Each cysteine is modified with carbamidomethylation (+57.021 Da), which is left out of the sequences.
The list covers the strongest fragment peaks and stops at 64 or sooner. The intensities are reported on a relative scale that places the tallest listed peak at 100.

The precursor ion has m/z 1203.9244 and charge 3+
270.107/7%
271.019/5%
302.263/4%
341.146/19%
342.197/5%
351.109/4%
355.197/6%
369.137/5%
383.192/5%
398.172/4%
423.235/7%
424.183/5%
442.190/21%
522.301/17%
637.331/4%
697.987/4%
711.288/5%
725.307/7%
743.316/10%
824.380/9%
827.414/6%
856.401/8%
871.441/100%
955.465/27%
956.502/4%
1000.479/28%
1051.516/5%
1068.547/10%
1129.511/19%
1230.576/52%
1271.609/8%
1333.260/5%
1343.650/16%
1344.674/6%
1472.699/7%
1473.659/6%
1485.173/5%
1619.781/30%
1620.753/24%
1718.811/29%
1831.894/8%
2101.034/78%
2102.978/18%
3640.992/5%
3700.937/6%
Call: IVIEGEADQLPDQTPGDIVFELTEEPHDVFTR
Confidence: 0.99
Runners-up: none
Theoretical neutral mass: 3608.7522 Da
Cleavages seen: 16 of 31
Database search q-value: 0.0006
Observed mass: 3608.751 Da
Order not fixed by the main ion series: I1-D8, P11-T14, P15-D17, P26-H27, F30-R32
Marked peaks: int. PGD (270.107), int. PDQ (341.146), int. PGDI (383.192), y3 (423.235), int. PDQT (442.190), y4 (522.301), y5 (637.331), b8 (827.414), y7 (871.441), b9 (955.465), y8 (1000.479), b10-NH3 (1051.516), b10 (1068.547), y9 (1129.511), y10 (1230.576), y22++ (1271.609), y11 (1343.650), y12 (1472.699), y13 (1619.781), y14 (1718.811), y15 (1831.894), y18 (2101.034)

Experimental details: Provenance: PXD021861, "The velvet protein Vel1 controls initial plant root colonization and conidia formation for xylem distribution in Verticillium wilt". The sample was obtained from Verticillium dahliae JR2. Experimental condition: strain: JR2; material: mycelium; medium: potato dextrose medium; time: 72 h growth; extract: GFP-Trap affinity pull-down. The protein sample was treated with trypsin for digestion. Spectrometer: Q Exactive HF. Peaks come from MaxQuant's processed lists, in which most multiply charged fragments are given as 1+.